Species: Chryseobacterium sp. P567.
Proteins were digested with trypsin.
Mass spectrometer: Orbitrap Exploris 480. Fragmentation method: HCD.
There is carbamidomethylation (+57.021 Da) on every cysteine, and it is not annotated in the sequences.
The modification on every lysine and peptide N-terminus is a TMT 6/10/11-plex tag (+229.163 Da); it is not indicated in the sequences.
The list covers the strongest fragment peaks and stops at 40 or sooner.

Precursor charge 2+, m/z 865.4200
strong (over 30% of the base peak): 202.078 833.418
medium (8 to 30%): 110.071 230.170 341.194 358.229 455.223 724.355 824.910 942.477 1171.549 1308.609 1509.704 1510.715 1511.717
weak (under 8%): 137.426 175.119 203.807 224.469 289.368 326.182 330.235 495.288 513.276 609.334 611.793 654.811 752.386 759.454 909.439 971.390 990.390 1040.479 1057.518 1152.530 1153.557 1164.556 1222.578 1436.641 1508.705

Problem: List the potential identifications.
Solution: QHNDANMISM(+15.99)PAR
Estimated confidence: 98%

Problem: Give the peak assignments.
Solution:
imm H	110.07
y1	175.12
cleaved tag	230.17
y3-NH3	326.18
a1	330.24
b1	358.23
b6^2	455.22
b2	495.29
y5-CH4SO	513.28
b3	609.33
b9-H2O^2	611.79
b4	724.36
prec-CH4SO^2	833.42
b6	909.44
y9-CH4SO	942.48
b7	1040.48
b8	1153.56
y11-CH4SO	1171.55
b9-H2O	1222.58
y12-CH4SO	1308.61